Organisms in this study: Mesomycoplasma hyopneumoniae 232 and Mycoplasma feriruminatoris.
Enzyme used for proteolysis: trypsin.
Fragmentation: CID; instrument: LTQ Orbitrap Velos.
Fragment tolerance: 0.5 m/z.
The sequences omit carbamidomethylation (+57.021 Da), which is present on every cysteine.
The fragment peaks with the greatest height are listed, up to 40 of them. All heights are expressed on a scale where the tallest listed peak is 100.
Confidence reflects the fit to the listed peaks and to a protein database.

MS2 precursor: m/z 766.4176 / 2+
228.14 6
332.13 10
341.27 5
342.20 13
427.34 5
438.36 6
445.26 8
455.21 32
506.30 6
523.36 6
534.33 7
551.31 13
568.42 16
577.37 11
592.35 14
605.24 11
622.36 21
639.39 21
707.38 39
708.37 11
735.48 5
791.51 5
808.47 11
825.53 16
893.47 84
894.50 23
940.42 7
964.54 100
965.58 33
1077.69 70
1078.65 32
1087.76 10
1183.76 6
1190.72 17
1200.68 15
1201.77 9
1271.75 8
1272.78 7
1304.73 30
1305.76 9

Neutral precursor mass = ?
1530.821 Da, found by subtracting 1.00728 from the m/z and multiplying the difference by 2.

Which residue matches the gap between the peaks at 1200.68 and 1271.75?
Between the peaks lies a gap of 71.07, matching alanine (A), for which the residue mass is 71.04.

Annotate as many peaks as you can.
b2 (228.14) | y3 (332.13) | b3 (342.20) | b4-NH3 (438.36) | y4 (445.26) | b4 (455.21) | b5-NH3 (551.31) | b5 (568.42) | y5 (592.35) | b6-NH3 (622.36) | b6 (639.39) | y6 (707.38) | y6 iso1 (708.37) | b7-NH3 (808.47) | b7 (825.53) | y7 (893.47) | y7 iso1 (894.50) | b8 (940.42) | y8 (964.54) | y8 iso1 (965.58) | y9 (1077.69) | y9 iso1 (1078.65) | b9 (1087.76) | b10-NH3 (1183.76) | y10 (1190.72) | b10 (1200.68) | b10 iso1 (1201.77) | b11 (1271.75) | b11 iso1 (1272.78) | y11 (1304.73) | y11 iso1 (1305.76)

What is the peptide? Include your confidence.
NLNILAWDFIANK (0.99)

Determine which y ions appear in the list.
y3, y4, y5, y6, y7, y8, y9, y10 and y11.